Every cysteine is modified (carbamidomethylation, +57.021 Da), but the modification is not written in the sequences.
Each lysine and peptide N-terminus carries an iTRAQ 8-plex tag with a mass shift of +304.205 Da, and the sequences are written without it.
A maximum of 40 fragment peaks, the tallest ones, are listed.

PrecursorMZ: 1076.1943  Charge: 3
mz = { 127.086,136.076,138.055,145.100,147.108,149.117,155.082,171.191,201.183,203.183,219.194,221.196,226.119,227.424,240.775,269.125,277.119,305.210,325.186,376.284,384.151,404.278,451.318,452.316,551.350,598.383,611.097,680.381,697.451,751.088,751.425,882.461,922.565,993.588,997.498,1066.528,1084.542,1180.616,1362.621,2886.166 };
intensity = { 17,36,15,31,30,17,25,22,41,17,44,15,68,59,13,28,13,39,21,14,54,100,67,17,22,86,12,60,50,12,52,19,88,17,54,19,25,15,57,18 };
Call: VFEAMN[Deamidated]SYDLGCGPGGGDTAPQVFK (0.99)
Modified residues: deamidation on N6
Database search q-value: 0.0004
Order not shown by the fragments: Y8-D9, L10-T19, P21-Q22
Peak labels:
- 127.09: GP-CO internal
- 136.08: immonium Y
- 155.08: GP internal
- 226.12: PQ internal
- 269.13: GPGG internal
- 277.12: FE internal
- 305.21: intact tag
- 325.19: PQV internal
- 376.28: a1
- 384.15: PGGGD internal
- 404.28: b1
- 451.32: y1
- 551.35: b2
- 598.38: y2
- 680.38: b3
- 697.45: y3
- 751.43: b4
- 882.46: b5
- 922.57: y5
- 993.59: y6
- 997.50: b6
- 1066.53: b7-H2O
- 1084.54: b7
- 1362.62: b9

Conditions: Species sampled: Capra hircus. Conditions of this sample: strain: Anhui white goat; material: ovary; itraq mix: prepubertal and pubertal ovaries. Protein digestion was performed with trypsin. Source instrument: Q Exactive HF.